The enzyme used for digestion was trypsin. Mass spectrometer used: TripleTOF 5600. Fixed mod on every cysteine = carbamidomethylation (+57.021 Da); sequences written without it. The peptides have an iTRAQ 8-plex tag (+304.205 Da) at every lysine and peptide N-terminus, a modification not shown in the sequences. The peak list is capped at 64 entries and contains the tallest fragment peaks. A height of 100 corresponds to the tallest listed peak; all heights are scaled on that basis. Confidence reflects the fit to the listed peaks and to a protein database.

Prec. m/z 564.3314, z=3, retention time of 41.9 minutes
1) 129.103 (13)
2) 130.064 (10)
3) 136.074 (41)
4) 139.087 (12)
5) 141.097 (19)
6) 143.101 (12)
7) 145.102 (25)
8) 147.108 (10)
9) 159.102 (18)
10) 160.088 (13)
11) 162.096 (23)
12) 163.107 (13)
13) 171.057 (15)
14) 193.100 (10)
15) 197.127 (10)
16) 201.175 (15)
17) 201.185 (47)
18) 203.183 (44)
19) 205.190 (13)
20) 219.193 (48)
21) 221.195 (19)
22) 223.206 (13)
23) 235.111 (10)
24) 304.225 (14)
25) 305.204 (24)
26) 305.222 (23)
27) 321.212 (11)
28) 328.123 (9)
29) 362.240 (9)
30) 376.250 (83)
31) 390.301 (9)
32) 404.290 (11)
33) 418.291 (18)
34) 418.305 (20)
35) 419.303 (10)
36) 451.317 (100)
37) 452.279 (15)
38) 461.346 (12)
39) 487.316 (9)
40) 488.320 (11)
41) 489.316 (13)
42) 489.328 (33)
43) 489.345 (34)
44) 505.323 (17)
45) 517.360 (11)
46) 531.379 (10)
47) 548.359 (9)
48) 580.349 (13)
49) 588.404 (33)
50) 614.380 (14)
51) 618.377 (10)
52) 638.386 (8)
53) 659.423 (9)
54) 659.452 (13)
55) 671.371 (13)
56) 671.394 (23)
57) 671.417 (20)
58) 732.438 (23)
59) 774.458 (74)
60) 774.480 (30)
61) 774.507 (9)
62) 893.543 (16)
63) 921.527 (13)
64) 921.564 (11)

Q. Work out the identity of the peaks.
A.
ion	m/z
y1	451.317
y2	614.380
y3	671.394
b1	376.250
b2	489.328
b3	588.404
b4	659.452
b5	774.458
b6	921.527
a2	461.346
a6	893.543
imm Y	136.074

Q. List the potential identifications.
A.
#1 ALVADFVGYK - very high

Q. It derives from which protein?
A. Bcl-2-like protein 2 (Bcl2l2, P70345), residues 12 to 21; number of other genes with the same peptide: 1.

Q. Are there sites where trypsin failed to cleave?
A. The peptide contains none.

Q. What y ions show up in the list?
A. y1, y2 and y3.

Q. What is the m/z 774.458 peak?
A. The annotation at m/z 774.458 is b5, which stands for the first 5 residues (ALVAD), charge 1+.